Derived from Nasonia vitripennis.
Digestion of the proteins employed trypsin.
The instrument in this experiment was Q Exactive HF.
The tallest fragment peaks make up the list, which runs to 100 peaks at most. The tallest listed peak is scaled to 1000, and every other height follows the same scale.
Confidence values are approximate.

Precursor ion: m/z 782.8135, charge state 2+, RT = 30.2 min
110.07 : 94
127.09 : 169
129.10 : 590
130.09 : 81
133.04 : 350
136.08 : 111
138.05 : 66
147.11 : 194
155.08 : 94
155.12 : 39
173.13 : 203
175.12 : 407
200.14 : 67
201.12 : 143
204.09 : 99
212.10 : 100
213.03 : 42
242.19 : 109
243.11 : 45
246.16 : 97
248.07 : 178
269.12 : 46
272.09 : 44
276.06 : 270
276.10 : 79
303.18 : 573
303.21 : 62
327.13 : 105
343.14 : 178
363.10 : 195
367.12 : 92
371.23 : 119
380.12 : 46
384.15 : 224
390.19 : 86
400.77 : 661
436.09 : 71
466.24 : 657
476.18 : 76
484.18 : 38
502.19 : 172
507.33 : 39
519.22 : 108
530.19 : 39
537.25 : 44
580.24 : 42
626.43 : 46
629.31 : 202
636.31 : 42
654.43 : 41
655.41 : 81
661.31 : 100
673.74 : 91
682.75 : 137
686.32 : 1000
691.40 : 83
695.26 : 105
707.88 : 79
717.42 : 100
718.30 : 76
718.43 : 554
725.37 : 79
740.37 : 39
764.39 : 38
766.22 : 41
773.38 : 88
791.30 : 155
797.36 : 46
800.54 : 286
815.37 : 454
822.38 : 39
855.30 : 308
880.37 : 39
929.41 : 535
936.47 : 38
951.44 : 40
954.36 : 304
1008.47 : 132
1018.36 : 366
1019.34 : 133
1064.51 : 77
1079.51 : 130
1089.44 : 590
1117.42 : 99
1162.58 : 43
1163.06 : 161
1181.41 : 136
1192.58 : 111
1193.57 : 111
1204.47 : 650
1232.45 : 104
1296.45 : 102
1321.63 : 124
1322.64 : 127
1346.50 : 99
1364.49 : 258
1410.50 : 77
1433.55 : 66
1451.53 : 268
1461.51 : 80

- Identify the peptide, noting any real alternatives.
  ISC[+57.0215]DC[+57.0215]NEGYYGAR 0.99

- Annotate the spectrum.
  y6 at 686.32; y4 at 466.24; y10 at 1204.47; y9 at 1089.44; y3 at 303.18; y8 at 929.41; y7 at 815.37; y1 at 175.12; C(cam) immonium at 133.04; internal-C[+57.0215]D at 276.06; y12 at 1451.53; y11 at 1364.49; a2 at 173.13; y5 at 629.31; internal-SC[+57.0215]D at 363.10; internal-SC[+57.0215] at 248.07; b3-H2O at 343.14; b2 at 201.12; y11++ at 682.75; Y immonium at 136.08; y2 at 246.16; y11-H2O++ at 673.74; b4 at 476.18; internal-C[+57.0215]DC[+57.0215] at 436.09; y7-H2O at 797.36